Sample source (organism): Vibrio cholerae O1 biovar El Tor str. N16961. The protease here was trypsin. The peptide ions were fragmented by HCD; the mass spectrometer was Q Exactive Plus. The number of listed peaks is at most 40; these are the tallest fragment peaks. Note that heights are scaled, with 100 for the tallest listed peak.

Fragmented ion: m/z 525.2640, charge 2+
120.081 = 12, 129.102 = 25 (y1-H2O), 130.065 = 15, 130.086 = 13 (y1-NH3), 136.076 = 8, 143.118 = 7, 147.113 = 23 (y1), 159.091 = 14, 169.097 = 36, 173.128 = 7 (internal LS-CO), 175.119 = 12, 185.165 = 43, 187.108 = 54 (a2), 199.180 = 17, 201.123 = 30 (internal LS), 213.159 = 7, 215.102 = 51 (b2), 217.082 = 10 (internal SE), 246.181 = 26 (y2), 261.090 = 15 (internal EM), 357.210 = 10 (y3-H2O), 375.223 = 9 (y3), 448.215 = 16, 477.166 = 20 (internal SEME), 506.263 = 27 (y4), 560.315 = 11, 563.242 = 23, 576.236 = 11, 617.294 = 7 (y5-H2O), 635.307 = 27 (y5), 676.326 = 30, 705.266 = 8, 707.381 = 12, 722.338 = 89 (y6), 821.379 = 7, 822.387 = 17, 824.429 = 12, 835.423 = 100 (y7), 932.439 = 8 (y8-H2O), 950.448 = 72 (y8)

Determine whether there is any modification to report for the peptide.
No modifications to list.

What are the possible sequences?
{"VDLSEMEVK": "99%"}

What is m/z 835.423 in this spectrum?
Ion: y7. m/z: 835.423. Corresponds to the last 7 residues (LSEMEVK), charge 1+.

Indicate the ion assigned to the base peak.
Peak m/z 835.423 -> y7: the last 7 residues (LSEMEVK), charge 1+.